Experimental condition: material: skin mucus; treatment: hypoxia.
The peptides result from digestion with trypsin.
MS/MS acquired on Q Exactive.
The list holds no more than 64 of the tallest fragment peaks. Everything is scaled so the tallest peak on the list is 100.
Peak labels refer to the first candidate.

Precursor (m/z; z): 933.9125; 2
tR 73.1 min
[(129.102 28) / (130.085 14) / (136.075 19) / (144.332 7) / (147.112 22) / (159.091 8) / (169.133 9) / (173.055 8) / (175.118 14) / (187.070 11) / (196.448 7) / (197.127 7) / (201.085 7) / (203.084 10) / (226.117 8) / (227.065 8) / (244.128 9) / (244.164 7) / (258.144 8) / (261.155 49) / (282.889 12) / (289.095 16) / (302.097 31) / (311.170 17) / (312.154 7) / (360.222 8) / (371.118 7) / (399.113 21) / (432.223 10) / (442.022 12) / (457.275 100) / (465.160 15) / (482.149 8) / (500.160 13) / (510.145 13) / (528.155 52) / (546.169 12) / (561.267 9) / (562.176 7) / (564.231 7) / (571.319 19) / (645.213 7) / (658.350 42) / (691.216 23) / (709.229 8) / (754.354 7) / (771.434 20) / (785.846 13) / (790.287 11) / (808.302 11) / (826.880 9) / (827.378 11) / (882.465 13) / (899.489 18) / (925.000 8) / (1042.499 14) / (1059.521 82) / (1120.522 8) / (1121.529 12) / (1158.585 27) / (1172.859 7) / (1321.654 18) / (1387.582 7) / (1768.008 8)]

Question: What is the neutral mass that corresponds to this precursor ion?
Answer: The m/z less the proton mass (1.00728), all multiplied by 2, is 1865.810 Da.

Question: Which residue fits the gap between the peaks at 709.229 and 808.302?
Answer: The gap is 99.073, which matches valine (V), residue mass 99.068.

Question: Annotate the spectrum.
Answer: 147.112 y1 +K, 261.155 y2 +N, 360.222 y3 +V, 457.275 y4 +P, 571.319 y5 +N, 658.350 y6 +S, 771.434 y7 +L, 899.489 y8 +Q, 1059.521 y9 +C(+57.02), 1158.585 y10 +V, 1321.654 y11 +Y, 754.354 y13++ +GE, 546.169 b5, 709.229 b6 +Y, 808.302 b7 +V, 129.102 y1-H2O, 130.085 y1-NH3, 244.128 y2-NH3, 882.465 y8-NH3, 1042.499 y9-NH3, 227.065 b2-H2O, 399.113 b4-H2O, 528.155 b5-H2O, 691.216 b6-H2O, 790.287 b7-H2O, 169.133 internal-PV-CO, 173.055 internal-N(+0.98)G, 187.070 internal-GE, 197.127 internal-PV, 289.095 internal-C(+57.02)Q, 302.097 internal-N(+0.98)GE, 311.170 internal-NPV, 465.160 internal-N(+0.98)GEY, 136.075 Y immonium

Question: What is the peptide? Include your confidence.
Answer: EDN(+0.98)GEYVC(+57.02)QLSNPVNK [high, 98%]

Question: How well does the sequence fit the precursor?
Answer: Taking 933.9124 as the calculated m/z, the error equals +0.2 ppm.

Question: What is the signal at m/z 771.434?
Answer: m/z 771.434 corresponds to y7, i.e. the last 7 residues (LSNPVNK), charge 1+.

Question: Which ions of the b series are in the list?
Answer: b5, b6 and b7.

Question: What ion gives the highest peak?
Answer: Ion: y4. m/z: 457.275. Corresponds to the last 4 residues (PVNK), charge 1+.